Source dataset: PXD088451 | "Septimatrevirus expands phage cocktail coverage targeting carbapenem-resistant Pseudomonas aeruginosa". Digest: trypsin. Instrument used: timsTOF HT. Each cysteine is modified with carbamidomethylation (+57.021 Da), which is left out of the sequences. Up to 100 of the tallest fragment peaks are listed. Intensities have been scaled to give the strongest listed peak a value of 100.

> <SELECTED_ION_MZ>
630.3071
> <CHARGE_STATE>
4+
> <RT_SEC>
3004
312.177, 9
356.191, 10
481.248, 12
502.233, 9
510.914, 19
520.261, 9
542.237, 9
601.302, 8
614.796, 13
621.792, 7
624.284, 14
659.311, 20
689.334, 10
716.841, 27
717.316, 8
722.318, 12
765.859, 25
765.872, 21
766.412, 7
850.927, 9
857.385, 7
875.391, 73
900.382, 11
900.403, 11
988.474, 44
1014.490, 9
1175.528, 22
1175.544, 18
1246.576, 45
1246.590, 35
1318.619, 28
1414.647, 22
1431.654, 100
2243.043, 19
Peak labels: 312.177 = y_2+, 356.191 = internal-VNAA, 510.914 = y_13+++, 542.237 = y_4+, 601.302 = b_11++, 614.796 = y_10-H2O++, 659.311 = y_11++, 689.334 = b_6+, 765.872 = y_13++, 850.927 = y_15++, 857.385 = b_8-H2O+, 875.391 = b_8+, 988.474 = b_9+, 1175.544 = y_9+, 1246.576 = y_10+, 1414.647 = y_12-NH3+, 1431.654 = y_12+
Proposed peptide: YLTHSSEGIVNAAYLNDKDDHR
Probability: 90%
Modifications: none
Elemental formula: C108H164N32O38
Residues the ladder does not order: Y1-S6, Y14-K18, H21-R22